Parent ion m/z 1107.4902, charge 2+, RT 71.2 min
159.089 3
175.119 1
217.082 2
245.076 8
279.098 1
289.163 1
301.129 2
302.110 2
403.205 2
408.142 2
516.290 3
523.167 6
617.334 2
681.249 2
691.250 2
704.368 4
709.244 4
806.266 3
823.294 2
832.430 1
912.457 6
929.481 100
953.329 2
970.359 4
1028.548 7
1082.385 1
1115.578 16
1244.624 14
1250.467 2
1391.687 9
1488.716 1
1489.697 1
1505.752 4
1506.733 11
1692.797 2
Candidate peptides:
- DEYDWNFESVPQSTLNNR, 0.99
Mods: none; Intensity explained: 88%; Bonds covered: 16 of 17; Species: Sordaria macrospora; Precursor neutral mass: 2212.966 Da
Fragment matches:
159.089 3 unknown
175.119 1 y1
217.082 2 a2
245.076 8 b2
279.098 1 internal YD
289.163 1 y2
301.129 2 internal WN
302.110 2 unknown
403.205 2 y3
408.142 2 b3
516.290 3 y4
523.167 6 b4
617.334 2 y5
681.249 2 a5
691.250 2 unknown
704.368 4 y6
709.244 4 b5
806.266 3 b6-NH3
823.294 2 b6
832.430 1 y7
912.457 6 y8-NH3
929.481 100 y8
953.329 2 b7-NH3
970.359 4 b7
1028.548 7 y9
1082.385 1 b8-NH3
1115.578 16 y10
1244.624 14 y11
1250.467 2 unknown
1391.687 9 y12
1488.716 1 y13-NH3
1489.697 1 unknown
1505.752 4 unknown
1506.733 11 unknown
1692.797 2 unknown

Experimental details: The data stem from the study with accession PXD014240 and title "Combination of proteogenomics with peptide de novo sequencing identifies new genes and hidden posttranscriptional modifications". The sample originates from Sordaria macrospora. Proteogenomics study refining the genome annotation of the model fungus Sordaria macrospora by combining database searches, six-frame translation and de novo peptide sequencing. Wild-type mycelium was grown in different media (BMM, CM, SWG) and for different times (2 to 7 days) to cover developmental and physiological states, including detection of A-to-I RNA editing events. Sample details: strain: R19027 (wild type); genotype: wild type; genome: PRJNA391581; material: mycelium; time: 7 days; medium: BMM liquid medium; method: trypsin digestion, pH 8. The peptides come from proteins digested with trypsin.